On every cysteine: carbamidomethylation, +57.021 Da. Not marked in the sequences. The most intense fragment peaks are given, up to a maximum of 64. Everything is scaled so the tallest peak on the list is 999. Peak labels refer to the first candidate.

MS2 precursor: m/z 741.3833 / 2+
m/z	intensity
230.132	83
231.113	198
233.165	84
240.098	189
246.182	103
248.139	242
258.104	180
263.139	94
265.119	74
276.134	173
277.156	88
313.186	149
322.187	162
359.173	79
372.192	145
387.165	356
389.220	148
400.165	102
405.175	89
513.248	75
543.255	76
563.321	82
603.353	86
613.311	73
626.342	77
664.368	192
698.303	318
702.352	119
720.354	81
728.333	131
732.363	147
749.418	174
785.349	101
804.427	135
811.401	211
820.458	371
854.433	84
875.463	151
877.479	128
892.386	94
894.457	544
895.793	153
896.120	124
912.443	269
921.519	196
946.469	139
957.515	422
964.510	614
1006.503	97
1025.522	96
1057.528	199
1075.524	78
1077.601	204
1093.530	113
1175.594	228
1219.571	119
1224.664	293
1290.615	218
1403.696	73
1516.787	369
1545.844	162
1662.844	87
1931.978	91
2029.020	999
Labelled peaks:
246.18 → y2 +VK
749.42 → y6
877.48 → y7 +Q
964.51 → y8 +S
1077.60 → y9 +L
1224.66 → y10 +F
258.10 → b2 +EQ
405.18 → b3 +F
240.10 → b2-H2O
387.17 → b3-H2O
1219.57 → b10-NH3
389.22 → QFL internal
Candidate: EQFLSQFDQIVK
Chance of being right: 0.99
Modifications: none
Explained intensity: 23%
Backbone bonds with an ion: 6 of 11
From protein: Coiled-coil domain-containing protein 93 (NEMVEDRAFT_v1g90329, A7RQW5)
Species: Nematostella vectensis
Measured neutral mass: 1480.752 Da
Order not shown by the fragments: E1-Q2, F7-I10, V11-K12

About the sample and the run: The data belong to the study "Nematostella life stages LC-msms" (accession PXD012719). This one is from Nematostella vectensis. The protease used was trypsin. Spectra were acquired on Q Exactive. Processing: isotope clusters collapsed and converted to charge 1; other peaks left as measured.